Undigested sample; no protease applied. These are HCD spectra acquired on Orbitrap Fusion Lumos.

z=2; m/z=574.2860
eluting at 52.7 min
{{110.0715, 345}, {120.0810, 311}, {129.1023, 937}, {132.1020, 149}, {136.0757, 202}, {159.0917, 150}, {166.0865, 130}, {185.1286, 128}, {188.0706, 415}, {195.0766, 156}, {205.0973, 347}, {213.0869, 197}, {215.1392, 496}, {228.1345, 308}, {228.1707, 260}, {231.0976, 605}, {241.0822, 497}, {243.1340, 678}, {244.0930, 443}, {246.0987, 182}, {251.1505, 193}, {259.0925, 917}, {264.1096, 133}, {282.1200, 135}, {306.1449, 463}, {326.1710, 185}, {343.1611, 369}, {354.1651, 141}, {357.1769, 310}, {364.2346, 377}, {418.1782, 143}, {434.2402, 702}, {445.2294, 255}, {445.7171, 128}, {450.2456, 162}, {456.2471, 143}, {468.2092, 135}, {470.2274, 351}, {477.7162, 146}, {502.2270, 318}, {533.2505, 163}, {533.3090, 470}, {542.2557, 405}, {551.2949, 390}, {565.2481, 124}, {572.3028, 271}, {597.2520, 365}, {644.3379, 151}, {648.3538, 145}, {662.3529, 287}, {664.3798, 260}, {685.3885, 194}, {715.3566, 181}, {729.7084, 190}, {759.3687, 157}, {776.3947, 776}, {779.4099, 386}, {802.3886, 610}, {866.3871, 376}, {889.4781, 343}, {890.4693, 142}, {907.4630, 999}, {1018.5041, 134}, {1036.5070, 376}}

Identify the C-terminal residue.
Residue: tryptophan (W).

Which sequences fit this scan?
1. EEINEVKTW (prob. 99%)

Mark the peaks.
imm W: 159.0917
y1: 205.0973
a2: 231.0976
b2-18: 241.0822
b2: 259.0925
y2: 306.1449
int. NEV: 343.1611
b3-18: 354.1651
int. EIN: 357.1769
y3: 434.2402
int. INEV: 456.2471
b4-18: 468.2092
y4: 533.3090
b5-18: 597.2520
y5-18: 644.3379
y5: 662.3529
y6-17: 759.3687
y6: 776.3947
y7: 889.4781

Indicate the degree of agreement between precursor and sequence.
Calculated m/z: 574.2851; error: +1.5 ppm.